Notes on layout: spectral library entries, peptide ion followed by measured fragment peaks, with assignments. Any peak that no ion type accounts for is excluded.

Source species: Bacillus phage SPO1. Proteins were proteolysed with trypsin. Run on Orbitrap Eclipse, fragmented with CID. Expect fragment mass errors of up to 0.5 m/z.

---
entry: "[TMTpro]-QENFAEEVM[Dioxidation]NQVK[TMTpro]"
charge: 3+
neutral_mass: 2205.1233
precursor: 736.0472
mass_to_charge: [878.6, 829.1, 820.1, 707.8, 626.5, 576.8, 551.2, 550.2, 452.3, 451.2]
h: [100, 53, 3, 11, 10, 7, 8, 25, 14, 54]
ion: ["b12 2+", "b11 2+", "b11-H2O 2+", "b9 2+", "b8 2+", "b7 2+", "y2 isotope", "y2", "y1 isotope", "y1"]
Chance of being right: 90%

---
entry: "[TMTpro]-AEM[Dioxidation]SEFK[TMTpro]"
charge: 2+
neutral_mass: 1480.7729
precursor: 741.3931
mass_to_charge: [1106.3, 1032.1, 1031.2, 978.1, 977.2, 884.3, 815.0, 814.2, 755.2, 732.1, 709.2, 668.1, 599.3, 598.2, 505.2, 451.3, 376.2]
h: [42, 9, 40, 5, 24, 62, 6, 18, 9, 27, 35, 21, 7, 61, 26, 100, 23]
ion: ["y6", "b6 isotope", "b6", "y5 isotope", "y5", "b5", "y4 isotope", "y4", "b4", "precursor-H2O 2+", "y3-H2O", "b3", "y2 isotope", "y2", "b2", "y1", "b1"]
Chance of being right: 90%

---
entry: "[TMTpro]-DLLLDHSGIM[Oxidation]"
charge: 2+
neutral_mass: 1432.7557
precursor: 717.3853
mass_to_charge: [1098.4, 1014.1, 1011.3, 875.4, 874.2, 760.3, 759.2, 708.2, 674.9, 647.1, 646.1, 634.8, 618.2, 578.2, 560.2, 549.6, 506.3, 451.1, 423.1, 420.2]
h: [4, 9, 24, 5, 35, 4, 8, 36, 7, 3, 15, 100, 8, 40, 15, 21, 15, 22, 7, 13]
ion: ["b7", "y9", "b6", "b5 isotope", "b5", "b4 isotope", "b4", "precursor-H2O 2+", "y6", "b3 isotope", "b3", "b9 2+", "a3", "b8 2+", "y5", "b7 2+", "b6 2+", "y8 2+", "y4", "b1"]
Chance of being right: 99%